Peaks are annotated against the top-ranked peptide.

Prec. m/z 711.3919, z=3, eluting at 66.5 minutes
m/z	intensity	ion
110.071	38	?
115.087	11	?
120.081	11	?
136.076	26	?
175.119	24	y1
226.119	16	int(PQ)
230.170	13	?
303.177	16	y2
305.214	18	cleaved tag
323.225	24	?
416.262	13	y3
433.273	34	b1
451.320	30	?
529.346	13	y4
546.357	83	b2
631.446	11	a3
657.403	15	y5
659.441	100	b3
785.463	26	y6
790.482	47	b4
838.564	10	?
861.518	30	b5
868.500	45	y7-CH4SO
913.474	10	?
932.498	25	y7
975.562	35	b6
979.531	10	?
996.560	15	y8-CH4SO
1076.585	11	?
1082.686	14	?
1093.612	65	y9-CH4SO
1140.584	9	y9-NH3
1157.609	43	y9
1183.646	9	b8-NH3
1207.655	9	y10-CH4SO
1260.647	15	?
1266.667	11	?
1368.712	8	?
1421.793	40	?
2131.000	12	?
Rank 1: [TMTpro]-QLIMANPQM[Oxidation]QQLIQR [0.99]
Chemical formula: C85[13C]7H159N25[15N]2O26S2 | Calculated monoisotopic mass: 2131.1567 Da | Cleavages seen: 13 of 14 | Precursor neutral mass: 2131.154 Da | Order taken from the database: P7-Q8

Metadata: Organism of origin: Rattus norvegicus. Experimental condition: material: hippocampus; time: young adult (8 weeks old at start); tmt mix: ethanol gavage and water gavage rats; fraction: 15. Peptides were produced with trypsin as the protease. The measurements were made on Q Exactive HF.